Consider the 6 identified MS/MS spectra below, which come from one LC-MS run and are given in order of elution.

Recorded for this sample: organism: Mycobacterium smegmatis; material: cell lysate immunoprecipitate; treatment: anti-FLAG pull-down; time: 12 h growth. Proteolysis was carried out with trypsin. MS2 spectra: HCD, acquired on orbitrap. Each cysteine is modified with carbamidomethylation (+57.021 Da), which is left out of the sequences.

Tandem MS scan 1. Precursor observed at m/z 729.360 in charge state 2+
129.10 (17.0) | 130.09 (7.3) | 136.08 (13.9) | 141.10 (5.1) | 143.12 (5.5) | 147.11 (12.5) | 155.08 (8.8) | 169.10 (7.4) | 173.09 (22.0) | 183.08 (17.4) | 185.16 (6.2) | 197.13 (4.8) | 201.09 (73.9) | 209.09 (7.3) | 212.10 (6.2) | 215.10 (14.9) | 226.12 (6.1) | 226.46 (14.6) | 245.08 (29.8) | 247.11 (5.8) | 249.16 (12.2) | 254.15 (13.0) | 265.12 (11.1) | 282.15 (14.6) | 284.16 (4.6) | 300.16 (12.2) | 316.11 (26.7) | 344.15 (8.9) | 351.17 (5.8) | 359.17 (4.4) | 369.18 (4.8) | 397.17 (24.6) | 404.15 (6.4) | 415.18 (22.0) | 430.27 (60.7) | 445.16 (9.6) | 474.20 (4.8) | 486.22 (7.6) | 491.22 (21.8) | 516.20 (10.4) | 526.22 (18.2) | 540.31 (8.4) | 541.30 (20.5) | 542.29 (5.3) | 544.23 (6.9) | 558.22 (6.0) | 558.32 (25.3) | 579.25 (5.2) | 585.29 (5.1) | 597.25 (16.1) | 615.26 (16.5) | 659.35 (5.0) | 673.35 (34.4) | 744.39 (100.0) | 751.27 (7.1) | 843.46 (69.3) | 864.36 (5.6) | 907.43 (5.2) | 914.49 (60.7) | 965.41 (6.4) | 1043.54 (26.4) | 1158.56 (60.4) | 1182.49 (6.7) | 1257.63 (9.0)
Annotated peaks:
| m/z | ion |
|---|---|
| 744.39 | y7 |
| 201.09 | b2 |
| 843.46 | y8 |
| 430.27 | y4 |
| 914.49 | y9 |
| 1158.56 | y11 |
| 673.35 | y6 |
| 245.08 | DE internal |
| 316.11 | DEA internal |
| 1043.54 | y10 |
| 558.32 | y5 |
| 397.17 | b4-H2O |
| 173.09 | a2 |
| 415.18 | b4 |
| 541.30 | y5-NH3 |
| 526.22 | b5-H2O |
| 183.08 | b2-H2O |
| 129.10 | y1-H2O |
| 615.26 | b6 |
| 597.25 | b6-H2O |
| 215.10 | VD internal |
| 282.15 | b3-H2O |
| 147.11 | y1 |
| 300.16 | b3 |
| 1257.63 | y12 |
| 344.15 | VDE internal |
| 540.31 | y5-H2O |
| 130.09 | y1-NH3 |
| 544.23 | b5 |
| 226.12 | QP internal |
| 284.16 | PSV internal |
Likeliest peptide: EAVDEAVADQPSVK, 0.99

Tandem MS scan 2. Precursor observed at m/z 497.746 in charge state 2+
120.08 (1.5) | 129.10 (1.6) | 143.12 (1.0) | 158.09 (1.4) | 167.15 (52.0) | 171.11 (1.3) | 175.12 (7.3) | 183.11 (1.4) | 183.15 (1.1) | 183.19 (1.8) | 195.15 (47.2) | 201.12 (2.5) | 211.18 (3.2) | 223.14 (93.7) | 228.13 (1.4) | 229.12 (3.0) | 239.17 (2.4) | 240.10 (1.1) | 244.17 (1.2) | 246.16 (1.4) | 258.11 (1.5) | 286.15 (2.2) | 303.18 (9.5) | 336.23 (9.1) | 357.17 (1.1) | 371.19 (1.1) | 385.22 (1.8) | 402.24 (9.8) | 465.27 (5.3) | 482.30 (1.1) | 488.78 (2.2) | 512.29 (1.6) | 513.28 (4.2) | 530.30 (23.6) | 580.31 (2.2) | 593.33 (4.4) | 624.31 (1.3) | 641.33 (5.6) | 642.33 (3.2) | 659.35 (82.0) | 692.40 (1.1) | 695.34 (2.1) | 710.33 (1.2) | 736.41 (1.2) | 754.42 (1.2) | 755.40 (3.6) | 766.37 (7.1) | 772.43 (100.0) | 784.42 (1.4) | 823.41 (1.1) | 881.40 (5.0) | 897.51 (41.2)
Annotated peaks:
| m/z | ion |
|---|---|
| 175.12 | y1 |
| 766.37 | y6 |
| 881.40 | y7 |
| 229.12 | b2 |
| 201.12 | a2 |
| 580.31 | y4 |
| 695.34 | y5 |
| 158.09 | y1-NH3 |
Likeliest peptide: LDADEIYR, 0.85; or other, 0.15

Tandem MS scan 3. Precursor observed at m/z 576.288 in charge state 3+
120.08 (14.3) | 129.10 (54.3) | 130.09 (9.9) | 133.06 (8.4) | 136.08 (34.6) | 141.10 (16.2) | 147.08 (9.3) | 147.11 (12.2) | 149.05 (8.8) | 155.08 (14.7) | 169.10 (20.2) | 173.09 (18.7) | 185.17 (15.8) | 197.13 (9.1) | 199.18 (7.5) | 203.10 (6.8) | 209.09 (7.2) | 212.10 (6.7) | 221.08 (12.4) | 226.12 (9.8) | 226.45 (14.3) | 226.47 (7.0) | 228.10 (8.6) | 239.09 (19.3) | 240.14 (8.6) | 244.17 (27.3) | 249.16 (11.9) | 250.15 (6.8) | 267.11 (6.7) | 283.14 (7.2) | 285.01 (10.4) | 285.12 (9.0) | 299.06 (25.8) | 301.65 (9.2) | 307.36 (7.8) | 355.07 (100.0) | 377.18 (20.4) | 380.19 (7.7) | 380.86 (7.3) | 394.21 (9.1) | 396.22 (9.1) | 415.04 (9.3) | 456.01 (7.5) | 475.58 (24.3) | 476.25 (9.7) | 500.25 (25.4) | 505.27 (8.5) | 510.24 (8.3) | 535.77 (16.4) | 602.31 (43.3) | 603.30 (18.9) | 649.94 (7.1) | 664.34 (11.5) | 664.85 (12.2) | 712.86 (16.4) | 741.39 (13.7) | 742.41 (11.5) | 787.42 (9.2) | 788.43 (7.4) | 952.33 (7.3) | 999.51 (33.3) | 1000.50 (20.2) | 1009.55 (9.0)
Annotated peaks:
| m/z | ion |
|---|---|
| 602.31 | y5 |
| 999.51 | y9 |
| 500.25 | y9++ |
| 603.30 | b14-NH3++ |
| 712.86 | y14++ |
| 535.77 | y10++ |
| 741.39 | y15++ |
| 664.85 | y13++ iso1 |
| 664.34 | y13++ |
| 787.42 | y7 |
| 301.65 | y5++ |
| 394.21 | y7++ |
| 285.12 | b4-H2O |
| 228.10 | b3-H2O |
| 212.10 | GPG internal |
Likeliest peptide: GSTGPGSLAPDGKPWGSR, 0.90

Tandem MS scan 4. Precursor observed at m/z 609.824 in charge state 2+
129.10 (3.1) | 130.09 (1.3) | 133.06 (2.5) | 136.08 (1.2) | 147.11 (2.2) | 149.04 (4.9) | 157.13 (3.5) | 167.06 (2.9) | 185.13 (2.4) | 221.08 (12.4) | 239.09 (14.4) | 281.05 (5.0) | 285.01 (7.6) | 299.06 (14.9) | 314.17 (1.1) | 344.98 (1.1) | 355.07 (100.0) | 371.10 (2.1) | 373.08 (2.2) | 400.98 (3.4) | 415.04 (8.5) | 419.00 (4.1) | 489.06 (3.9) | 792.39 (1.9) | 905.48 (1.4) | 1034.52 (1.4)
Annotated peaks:
| m/z | ion |
|---|---|
| 157.13 | a2 |
| 129.10 | y1-H2O |
| 185.13 | b2 |
| 147.11 | y1 |
| 792.39 | y7 |
| 905.48 | y8 |
| 1034.52 | y9 |
| 130.09 | y1-NH3 |
| 314.17 | b3 |
Likeliest peptide: ALELAM[+15.9949]AQIDK, 0.90

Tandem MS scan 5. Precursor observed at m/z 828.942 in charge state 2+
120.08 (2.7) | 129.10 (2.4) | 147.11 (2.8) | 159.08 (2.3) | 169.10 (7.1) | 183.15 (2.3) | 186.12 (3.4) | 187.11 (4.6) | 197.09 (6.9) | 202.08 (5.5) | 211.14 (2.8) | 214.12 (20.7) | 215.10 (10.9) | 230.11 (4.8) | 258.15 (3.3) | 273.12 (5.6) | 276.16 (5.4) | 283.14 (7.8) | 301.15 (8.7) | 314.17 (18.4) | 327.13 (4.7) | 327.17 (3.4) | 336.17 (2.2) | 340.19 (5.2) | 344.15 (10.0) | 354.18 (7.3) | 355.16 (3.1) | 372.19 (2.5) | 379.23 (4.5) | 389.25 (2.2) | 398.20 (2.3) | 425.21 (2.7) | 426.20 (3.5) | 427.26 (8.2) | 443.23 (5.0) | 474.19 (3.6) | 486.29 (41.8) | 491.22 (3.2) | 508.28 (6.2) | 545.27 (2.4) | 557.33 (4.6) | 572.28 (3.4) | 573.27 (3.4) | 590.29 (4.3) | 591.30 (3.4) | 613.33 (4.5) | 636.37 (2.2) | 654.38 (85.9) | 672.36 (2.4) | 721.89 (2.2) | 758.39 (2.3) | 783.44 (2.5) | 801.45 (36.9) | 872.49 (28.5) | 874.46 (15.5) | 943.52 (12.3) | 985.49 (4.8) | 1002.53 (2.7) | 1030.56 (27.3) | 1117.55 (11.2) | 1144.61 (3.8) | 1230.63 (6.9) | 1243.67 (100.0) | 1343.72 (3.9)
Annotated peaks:
| m/z | ion |
|---|---|
| 314.17 | b3 |
| 874.46 | y8 |
| 1117.55 | y10 |
| 215.10 | b2 |
| 427.26 | b4 |
| 197.09 | b2-H2O |
| 1230.63 | y11 |
| 985.49 | y9-NH3 |
| 187.11 | a2 |
| 1343.72 | y12 |
| 591.30 | y5 |
| 147.11 | y1 |
| 1002.53 | y9 |
| 129.10 | y1-H2O |
| 672.36 | y12++ |
| 389.25 | y3 |
| 721.89 | y13++ |
Likeliest peptide: DVVLLDQPSVSDNKK, 0.99

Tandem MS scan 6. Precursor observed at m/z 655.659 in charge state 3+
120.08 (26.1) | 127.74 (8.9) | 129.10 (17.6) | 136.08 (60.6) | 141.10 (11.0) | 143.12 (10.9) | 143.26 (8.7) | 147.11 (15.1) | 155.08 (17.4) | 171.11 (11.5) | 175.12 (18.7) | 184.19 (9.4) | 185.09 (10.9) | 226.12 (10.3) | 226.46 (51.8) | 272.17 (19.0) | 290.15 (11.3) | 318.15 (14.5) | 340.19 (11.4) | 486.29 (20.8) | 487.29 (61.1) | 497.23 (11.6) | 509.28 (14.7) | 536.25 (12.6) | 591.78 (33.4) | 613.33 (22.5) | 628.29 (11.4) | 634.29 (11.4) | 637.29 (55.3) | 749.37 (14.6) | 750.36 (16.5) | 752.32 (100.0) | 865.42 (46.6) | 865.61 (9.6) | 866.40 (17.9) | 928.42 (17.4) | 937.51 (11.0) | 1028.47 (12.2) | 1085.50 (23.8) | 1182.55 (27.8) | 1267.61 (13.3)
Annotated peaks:
| m/z | ion |
|---|---|
| 752.32 | y6 |
| 136.08 | immonium Y |
| 637.29 | y5 |
| 865.42 | y7 |
| 591.78 | y10++ |
| 1182.55 | y10 |
| 1085.50 | y9 |
| 613.33 | b7 |
| 175.12 | y1 |
| 155.08 | PG internal |
| 318.15 | PGY internal |
| 536.25 | y4 |
| 1028.47 | y8 |
| 497.23 | b6-NH3 |
| 171.11 | VA internal |
| 937.51 | b11 |
| 143.12 | VA-CO internal |
| 226.12 | APG internal |
Likeliest peptide: AGVTANVVAPGYIDTEMTR, 0.99